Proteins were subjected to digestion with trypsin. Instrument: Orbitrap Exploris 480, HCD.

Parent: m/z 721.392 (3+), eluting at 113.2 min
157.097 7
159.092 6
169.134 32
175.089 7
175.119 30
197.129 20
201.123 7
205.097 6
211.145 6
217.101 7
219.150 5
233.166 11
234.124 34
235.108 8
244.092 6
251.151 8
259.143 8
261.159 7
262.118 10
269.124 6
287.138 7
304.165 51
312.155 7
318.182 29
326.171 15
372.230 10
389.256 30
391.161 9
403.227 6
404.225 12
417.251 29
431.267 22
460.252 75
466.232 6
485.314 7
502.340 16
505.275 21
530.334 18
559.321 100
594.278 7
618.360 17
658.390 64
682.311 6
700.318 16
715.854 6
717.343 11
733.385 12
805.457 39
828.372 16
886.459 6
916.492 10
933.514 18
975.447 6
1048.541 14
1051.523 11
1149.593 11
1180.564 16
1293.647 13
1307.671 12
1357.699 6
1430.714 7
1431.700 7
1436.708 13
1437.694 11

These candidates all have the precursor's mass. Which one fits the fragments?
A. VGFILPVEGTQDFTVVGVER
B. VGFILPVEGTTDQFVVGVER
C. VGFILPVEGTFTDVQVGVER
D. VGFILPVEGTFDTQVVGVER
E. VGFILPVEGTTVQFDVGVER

Answer B: VGFILPVEGTTDQFVVGVER. The b and y ion matches total 12 for A, 16 for B, 11 for C, 12 for D and 12 for E.

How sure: very likely
Interpreted peaks: 157.097 is b2, 169.134 is internal PV-CO, 175.119 is y1, 197.129 is internal PV, 205.097 is internal GF, 211.145 is internal LP, 233.166 is internal FI-CO, 244.092 is internal DQ, 261.159 is internal FI, 287.138 is y2-NH3, 304.165 is b3, 318.182 is internal GFI, 326.171 is internal PVE, 389.256 is a4, 403.227 is y3, 417.251 is b4, 431.267 is internal GFIL, 460.252 is y4, 502.340 is a5, 530.334 is b5, 559.321 is y5, 658.390 is y6, 805.457 is y7, 916.492 is y8-NH3, 933.514 is y8, 1048.541 is y9, 1149.593 is y10, 1307.671 is y12, 1357.699 is b13, 1436.708 is y13
Likely also present: NFELNIHLEGNFDLTGATR (3+), giving 262.118 is b2, 391.161 is b3, 404.225 is y4, 505.275 is y5, 618.360 is y6, 733.385 is y7, 1051.523 is y10, 1180.564 is y11, 1293.647 is y12